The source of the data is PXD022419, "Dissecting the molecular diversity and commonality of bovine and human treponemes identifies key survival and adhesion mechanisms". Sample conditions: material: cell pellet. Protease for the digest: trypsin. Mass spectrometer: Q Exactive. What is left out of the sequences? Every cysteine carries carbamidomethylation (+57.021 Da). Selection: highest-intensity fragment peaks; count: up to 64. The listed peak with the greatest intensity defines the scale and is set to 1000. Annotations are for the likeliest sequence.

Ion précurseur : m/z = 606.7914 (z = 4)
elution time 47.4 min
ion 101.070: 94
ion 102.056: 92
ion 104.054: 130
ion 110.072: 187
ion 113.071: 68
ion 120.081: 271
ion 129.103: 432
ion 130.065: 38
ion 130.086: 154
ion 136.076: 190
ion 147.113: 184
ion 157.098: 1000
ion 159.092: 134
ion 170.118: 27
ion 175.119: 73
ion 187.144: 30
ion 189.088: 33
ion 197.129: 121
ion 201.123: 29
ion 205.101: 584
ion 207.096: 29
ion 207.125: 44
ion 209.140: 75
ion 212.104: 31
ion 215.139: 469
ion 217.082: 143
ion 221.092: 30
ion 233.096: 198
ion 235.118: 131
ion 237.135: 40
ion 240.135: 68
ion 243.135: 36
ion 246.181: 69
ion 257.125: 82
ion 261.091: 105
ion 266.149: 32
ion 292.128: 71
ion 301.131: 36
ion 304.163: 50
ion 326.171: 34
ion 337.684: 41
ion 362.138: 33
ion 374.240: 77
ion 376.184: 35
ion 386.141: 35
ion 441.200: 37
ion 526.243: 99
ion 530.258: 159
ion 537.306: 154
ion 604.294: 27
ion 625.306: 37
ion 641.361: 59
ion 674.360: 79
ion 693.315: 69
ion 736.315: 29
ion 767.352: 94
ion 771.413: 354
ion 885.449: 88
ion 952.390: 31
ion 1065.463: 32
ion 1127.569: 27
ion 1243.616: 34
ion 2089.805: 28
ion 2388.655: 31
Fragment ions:
y1 147.11
y2 246.18
y4 374.24
y5 537.31
y6 674.36
y6²⁺ 337.68
y7 771.41
y8 885.45
y10 1127.57
b2 233.10
b3 362.14
y1-H2O 129.10
y1-NH3 130.09
a2 205.10
internal-YGA 292.13
internal-PHYGA 526.24
internal-PHYGAV 625.31
E immonium 102.06
M immonium 104.05
H immonium 110.07
F immonium 120.08
Y immonium 136.08
Hits: {"TMEITDFSEKDEINPHYGAVK": 0.99}
Modifications: none | Share of listed intensity explained: 48% | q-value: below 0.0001 | Neutral mass: 2423.136 Da | Order taken from the database: T1-M2, I4-D11, E12-I13, G18-A19